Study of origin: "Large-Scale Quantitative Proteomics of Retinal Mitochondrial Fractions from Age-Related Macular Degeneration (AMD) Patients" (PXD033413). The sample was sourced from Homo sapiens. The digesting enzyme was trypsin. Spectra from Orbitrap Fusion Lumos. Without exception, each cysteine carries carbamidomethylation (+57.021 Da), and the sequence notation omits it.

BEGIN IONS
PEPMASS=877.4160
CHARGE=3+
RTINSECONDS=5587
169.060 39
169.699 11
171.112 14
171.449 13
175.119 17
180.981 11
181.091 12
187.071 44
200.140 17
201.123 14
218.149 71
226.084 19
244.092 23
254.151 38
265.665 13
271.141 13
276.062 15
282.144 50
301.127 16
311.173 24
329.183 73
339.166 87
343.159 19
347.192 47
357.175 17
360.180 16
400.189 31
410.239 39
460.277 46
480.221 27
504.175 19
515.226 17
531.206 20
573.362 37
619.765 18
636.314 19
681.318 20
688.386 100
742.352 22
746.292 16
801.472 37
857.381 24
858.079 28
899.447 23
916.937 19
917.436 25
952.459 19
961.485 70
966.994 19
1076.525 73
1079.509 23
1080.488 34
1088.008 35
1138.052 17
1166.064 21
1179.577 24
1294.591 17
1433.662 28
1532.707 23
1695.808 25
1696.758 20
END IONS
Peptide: EGLGVNEVHYVDNQDCIDLIEAK, 0.99
Modified residues: only the fixed ones | Matched intensity: 71% | Backbone bonds with an ion: 16 of 22 | Observed mass: 2629.226 Da
Explained peaks: y2 (218.149) | y3 (347.192) | y4 (460.277) | y5 (573.362) | y6 (688.386) | y7 (801.472) | y8 (961.485) | y9 (1076.525) | y12 (1433.662) | y13 (1532.707) | y14 (1695.808) | y15^2 (916.937) | y18^2 (1088.008) | y20^2 (1166.064) | b2 (187.071) | b4 (357.175) | y2-H2O (200.140) | y2-NH3 (201.123) | y3-H2O (329.183) | y18-NH3^2 (1079.509) | b2-H2O (169.060) | b3-H2O (282.144) | b4-H2O (339.166) | b7-H2O (681.318) | b9-H2O (917.436) | b11-H2O (1179.577) | b12-H2O (1294.591) | int(GL) (171.112) | int(NE-H2O) (226.084) | int(NE) (244.092) | int(GVN) (271.141) | int(DC) (276.062) | int(HY) (301.127) | int(VNE) (343.159) | int(NEVH) (480.221) | int(DCID) (504.175) | int(HYVD) (515.226)